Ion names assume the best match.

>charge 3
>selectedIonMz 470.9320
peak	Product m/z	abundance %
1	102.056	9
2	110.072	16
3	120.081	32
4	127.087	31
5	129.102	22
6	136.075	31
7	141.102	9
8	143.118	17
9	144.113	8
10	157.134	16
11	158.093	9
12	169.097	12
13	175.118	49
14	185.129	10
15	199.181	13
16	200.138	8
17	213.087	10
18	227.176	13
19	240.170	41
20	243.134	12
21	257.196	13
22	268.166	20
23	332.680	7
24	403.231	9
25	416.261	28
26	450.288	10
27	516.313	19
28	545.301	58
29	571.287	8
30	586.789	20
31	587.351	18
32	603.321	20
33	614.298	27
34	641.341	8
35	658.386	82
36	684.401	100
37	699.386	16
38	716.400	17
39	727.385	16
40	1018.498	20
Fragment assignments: 175.118 -> y(1); 403.231 -> y(3); 516.313 -> y(4); 587.351 -> y(5); 684.401 -> y(6); 614.298 -> b(5); 727.385 -> b(6); 158.093 -> y(1)-NH3; 699.386 -> a(6); 268.166 -> GIP internal; 102.056 -> E immonium
Possible peptides:
1. RNK(carb)DGIPAIVER: 80%
2. (carb)-RNKDGIPAIVER: 10%
3. another sequence or form: 10%
Observed mass: 1409.774 Da

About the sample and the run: Organism: Pseudomonas aeruginosa BWHPSA046. Proteins were proteolysed with trypsin. MS used: Q Exactive Plus. The peak lists were processed by MaxQuant, which moves fragments of known charge to their 1+ m/z.